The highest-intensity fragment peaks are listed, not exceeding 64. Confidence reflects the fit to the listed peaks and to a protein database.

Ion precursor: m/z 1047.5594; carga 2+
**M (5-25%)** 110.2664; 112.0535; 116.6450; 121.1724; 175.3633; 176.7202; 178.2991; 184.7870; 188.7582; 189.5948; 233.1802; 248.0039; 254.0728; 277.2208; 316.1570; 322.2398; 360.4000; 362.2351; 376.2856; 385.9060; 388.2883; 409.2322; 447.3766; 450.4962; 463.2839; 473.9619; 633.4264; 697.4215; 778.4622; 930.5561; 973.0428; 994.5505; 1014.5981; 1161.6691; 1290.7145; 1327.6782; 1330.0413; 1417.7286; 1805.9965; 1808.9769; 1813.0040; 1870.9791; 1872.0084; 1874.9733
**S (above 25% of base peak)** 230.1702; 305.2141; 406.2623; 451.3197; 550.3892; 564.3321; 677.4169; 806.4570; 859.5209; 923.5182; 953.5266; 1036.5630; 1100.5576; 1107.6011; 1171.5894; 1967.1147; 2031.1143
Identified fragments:
859.5209: y5-CH4SO+
451.3197: y1+
806.4570: b5+
953.5266: b6+
923.5182: y5+
564.3321: b3+
677.4169: b4+
1036.5630: b7-CH4SO+
1107.6011: b8-CH4SO+
550.3892: y2+
305.2141: cleaved tag
406.2623: b1+
1100.5576: b7+
1171.5894: b8+
930.5561: y6-CH4SO+
633.4264: y3-CH4SO+
994.5505: y6+
697.4215: y3+
463.2839: b2+
778.4622: a5+
ID: (+304.21)-TGTLEFM(+15.99)APEM(+15.99)VK(+304.21)
Confidence: near certain, 99%
Molecular formula: C80[13C]14H154N16[15N]4O28S2 | Monoisotopic mass: 2093.1034 Da | Precursor error: +0.4 ppm | Bond coverage: 11 of 12 | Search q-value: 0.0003 | Species: Mus musculus | Precursor neutral mass: 2093.104 Da

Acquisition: The sample was sourced from Mus musculus. Protein digestion was performed with trypsin. Mass spectrometer: Orbitrap Fusion Lumos.